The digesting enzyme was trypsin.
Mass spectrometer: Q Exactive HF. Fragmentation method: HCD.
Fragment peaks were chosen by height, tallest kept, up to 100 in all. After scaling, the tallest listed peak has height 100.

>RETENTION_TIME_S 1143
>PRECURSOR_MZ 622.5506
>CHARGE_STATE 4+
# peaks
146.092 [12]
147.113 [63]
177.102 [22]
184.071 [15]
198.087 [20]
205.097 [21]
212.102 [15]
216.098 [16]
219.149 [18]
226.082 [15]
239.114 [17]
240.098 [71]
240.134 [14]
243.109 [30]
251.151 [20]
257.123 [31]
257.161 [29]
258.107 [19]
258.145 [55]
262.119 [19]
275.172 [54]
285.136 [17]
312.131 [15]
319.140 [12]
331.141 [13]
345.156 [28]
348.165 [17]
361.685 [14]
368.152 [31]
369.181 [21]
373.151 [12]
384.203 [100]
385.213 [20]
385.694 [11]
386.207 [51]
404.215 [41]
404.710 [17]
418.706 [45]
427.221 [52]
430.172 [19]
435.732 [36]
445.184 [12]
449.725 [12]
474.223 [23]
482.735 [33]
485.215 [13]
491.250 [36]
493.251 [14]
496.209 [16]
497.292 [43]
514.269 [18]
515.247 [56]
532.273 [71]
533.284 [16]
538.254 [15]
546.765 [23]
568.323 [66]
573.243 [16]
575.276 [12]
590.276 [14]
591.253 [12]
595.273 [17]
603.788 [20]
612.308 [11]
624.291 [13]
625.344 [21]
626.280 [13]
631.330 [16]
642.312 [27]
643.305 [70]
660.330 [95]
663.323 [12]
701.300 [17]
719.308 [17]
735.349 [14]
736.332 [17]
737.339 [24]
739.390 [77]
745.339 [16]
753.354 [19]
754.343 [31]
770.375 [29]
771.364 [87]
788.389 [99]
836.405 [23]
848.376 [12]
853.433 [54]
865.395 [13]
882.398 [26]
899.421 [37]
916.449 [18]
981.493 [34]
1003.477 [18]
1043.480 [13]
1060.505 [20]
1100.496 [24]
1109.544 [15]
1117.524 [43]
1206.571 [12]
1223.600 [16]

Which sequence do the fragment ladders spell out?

Since the precursor at m/z 622.5506 has charge 4+, its neutral mass is 2486.173 Da.

The y-ion series, read from the C-terminus, with a start of 19.018 (water plus a proton):
y1 147.113: +128.095 = K
y2 275.172: +128.059 = Q
y3 404.215: +129.043 = E
y4 532.273: +128.058 = Q
y5 660.330: +128.057 = Q
y6 788.389: +128.059 = Q
y7 916.449: +128.060 = Q
y8 1003.477: +87.028 = S
y9 1060.505: +57.028 = G
y10 1117.524: +57.019 = G
Last y ion to whole peptide (MH+): 1369.66 = an unread stretch

We read the b series from the N-terminus, starting from a proton (1.007):
b ion 384.203: +383.196 = an unread stretch
b ion 497.292: +113.089 = L/I
b ion 568.323: +71.031 = A
b ion 625.344: +57.021 = G
b ion 739.390: +114.046 = N
b ion 853.433: +114.043 = N
b ion 981.493: +128.060 = Q
b ion 1109.544: +128.051 = Q
b ion 1223.600: +114.056 = maybe N, or G + G

Across the two ladders, b 1223.600 to the complement of y 1117.524: 147.06 = F

The steps fix <383.196>LAGNNQQ<114.056>FGGSQQQQEQK, where a mass stands for residues that they leave open. I and L are not distinguished.

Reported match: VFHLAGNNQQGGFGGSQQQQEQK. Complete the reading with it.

Gap 383.196 -> VFH (383.196)
Gap 114.056 -> GG (114.043)
Calculated mass 2486.169 Da; observed 2486.173 Da.

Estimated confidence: 99%
Fragment matches: {"y1": 147.113, "int. GF-CO": 177.102, "int. SQ-H2O": 198.087, "int. GF": 205.097, "int. SQ": 216.098, "a2": 219.149, "int. QE-H2O": 240.098, "int. NQ": 243.109, "int. HL": 251.151, "int. QQ": 257.123, "y2-H2O": 257.161, "int. QE": 258.107, "y2-NH3": 258.145, "int. GGF": 262.119, "y2": 275.172, "int. FH": 285.136, "int. GGFG": 319.140, "b7-NH3²⁺": 361.685, "b3": 384.203, "y6-H2O²⁺": 385.694, "y3-H2O": 386.207, "y3": 404.215, "b8-NH3²⁺": 418.706, "b8²⁺": 427.221, "y7-H2O²⁺": 449.725, "b9-NH3²⁺": 482.735, "b9²⁺": 491.250, "b4": 497.292, "y4-H2O": 514.269, "y4-NH3": 515.247, "y4": 532.273, "b10-NH3²⁺": 546.765, "b5": 568.323, "b11-NH3²⁺": 575.276, "b12-NH3²⁺": 603.788, "y11-NH3²⁺": 624.291, "b6": 625.344, "y5-NH3": 643.305, "y5": 660.330, "b7": 739.390, "y14-NH3²⁺": 745.339, "y6-H2O": 770.375, "y6-NH3": 771.364, "y6": 788.389, "b8-NH3": 836.405, "b8": 853.433, "y7-NH3": 899.421, "y7": 916.449, "b9": 981.493, "y8": 1003.477, "y9-NH3": 1043.480, "y9": 1060.505, "y10-NH3": 1100.496, "b10": 1109.544, "y10": 1117.524, "b12-NH3": 1206.571, "b12": 1223.600}